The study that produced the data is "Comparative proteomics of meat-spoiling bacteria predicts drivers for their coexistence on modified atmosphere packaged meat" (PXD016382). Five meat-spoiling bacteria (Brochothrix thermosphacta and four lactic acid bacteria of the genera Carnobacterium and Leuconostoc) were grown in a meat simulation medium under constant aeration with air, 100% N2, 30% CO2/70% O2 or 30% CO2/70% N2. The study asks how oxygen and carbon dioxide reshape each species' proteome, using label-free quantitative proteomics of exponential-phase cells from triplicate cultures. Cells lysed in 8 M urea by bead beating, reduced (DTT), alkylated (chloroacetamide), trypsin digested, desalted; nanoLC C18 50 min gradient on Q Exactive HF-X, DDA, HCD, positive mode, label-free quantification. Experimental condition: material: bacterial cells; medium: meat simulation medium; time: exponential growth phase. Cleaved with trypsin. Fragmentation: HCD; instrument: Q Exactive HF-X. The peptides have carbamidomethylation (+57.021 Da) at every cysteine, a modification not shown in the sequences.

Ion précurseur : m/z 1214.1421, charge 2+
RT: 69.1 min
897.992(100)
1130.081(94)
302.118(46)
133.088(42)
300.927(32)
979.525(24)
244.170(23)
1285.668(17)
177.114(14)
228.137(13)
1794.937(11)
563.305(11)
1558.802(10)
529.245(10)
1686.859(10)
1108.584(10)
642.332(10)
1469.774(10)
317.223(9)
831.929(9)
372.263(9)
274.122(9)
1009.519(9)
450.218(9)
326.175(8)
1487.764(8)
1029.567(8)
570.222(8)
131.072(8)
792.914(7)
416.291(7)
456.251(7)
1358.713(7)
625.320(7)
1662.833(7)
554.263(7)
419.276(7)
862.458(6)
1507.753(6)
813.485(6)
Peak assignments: 228.137 [b2], 1558.802 [y15], 1686.859 [y16], 642.332 [b5], 1469.774 [y14-H2O], 317.223 [y3], 1487.764 [y14], 1029.567 [y10], 416.291 [y4], 456.251 [b4], 1358.713 [y13]
Suggested sequence: INIDWVQAEDITAENVAEVLGK
P(correct): 90%
Molecular formula: C107H171N27O37
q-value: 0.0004
Observed mass: 2426.270 Da